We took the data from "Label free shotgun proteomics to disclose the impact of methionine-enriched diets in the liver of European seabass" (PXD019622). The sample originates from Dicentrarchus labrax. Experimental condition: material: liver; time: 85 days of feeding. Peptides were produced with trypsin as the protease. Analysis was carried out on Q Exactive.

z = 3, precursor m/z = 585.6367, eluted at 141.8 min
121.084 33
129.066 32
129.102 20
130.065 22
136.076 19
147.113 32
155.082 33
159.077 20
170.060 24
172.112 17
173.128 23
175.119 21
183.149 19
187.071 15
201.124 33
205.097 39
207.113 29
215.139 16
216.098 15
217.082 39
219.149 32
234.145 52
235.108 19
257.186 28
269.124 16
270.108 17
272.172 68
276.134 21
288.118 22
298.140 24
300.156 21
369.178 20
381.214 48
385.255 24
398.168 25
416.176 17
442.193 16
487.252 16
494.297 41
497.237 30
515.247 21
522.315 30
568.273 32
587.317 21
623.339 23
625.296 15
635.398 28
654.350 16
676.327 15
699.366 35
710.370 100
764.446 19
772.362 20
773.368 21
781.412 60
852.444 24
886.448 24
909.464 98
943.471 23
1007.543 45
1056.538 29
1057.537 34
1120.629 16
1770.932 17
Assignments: 147.113 -> y1 | 234.145 -> y2 | 381.214 -> y3 | 494.297 -> y4 | 623.339 -> y5 | 710.370 -> y6 | 781.412 -> y7 | 852.444 -> y8 | 909.464 -> y9 | 1056.538 -> y10 | 129.066 -> b2 | 416.176 -> b5 | 515.247 -> b6 | 699.366 -> b8 | 129.102 -> y1-18 | 269.124 -> b4-18 | 398.168 -> b5-18 | 497.237 -> b6-18 | 568.273 -> b7-18 | 487.252 -> a6 | 216.098 -> internal-GAS | 270.108 -> internal-ASE-18 | 276.134 -> internal-FGA | 288.118 -> internal-ASE | 300.156 -> internal-EVA | 1057.537 -> y10 M+1
Candidate: AGASEVAIFGAASELFSK (99%)
Modified residues: none | Error: -0.2 ppm | Matched intensity: 48% | Backbone bonds with an ion: 13 of 17 | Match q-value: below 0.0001 | Protein match: hydroxymethylglutaryl-CoA lyase (hmgcl, A0A8C4DDR1) | Taxon: Dicentrarchus labrax | Order taken from the database: A1-G2, A3-E5, A7-I8